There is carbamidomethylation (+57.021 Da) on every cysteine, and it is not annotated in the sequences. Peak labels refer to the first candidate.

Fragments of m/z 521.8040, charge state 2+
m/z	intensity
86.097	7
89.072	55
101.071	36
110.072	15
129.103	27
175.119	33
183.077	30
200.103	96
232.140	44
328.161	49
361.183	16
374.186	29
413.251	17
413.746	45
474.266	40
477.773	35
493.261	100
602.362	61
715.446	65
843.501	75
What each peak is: {"175.119": "y1 +R", "232.140": "y2 +G", "361.183": "y3 +E", "474.266": "y4 +I", "602.362": "y5 +K", "715.446": "y6 +L", "843.501": "y7 +Q", "200.103": "b2 +AQ", "328.161": "b3 +Q", "413.251": "y7-18^2", "413.746": "y7-17^2", "477.773": "y8-17^2", "183.077": "b2-17", "86.097": "L/I immonium", "101.071": "Q immonium"}
Top candidate: AQQLKIEGR
How sure: very strong
Elemental formula: C44H79N15O14; Theoretical neutral mass: 1041.5931 Da; Precursor mass error: +0.3 ppm; Intensity explained: 74%; Cleavages seen: 7 of 8; Protein match: 4-guanidinobutyraldehyde dehydrogenase (kauB, Q88CA3); Neutral mass: 1041.593 Da

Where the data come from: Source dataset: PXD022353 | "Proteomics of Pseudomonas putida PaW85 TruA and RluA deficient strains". organism=Pseudomonas putida KT2440. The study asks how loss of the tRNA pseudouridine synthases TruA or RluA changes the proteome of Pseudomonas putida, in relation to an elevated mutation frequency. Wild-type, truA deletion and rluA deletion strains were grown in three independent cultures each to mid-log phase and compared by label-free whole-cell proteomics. The sample: strain: PaW85 (KT2440 isogenic); material: whole cells; genotype: truA deletion; medium: M9 glucose + casamino acids; time: mid-log phase. The protein sample was treated with trypsin for digestion. For these measurements the instrument was LTQ Orbitrap XL.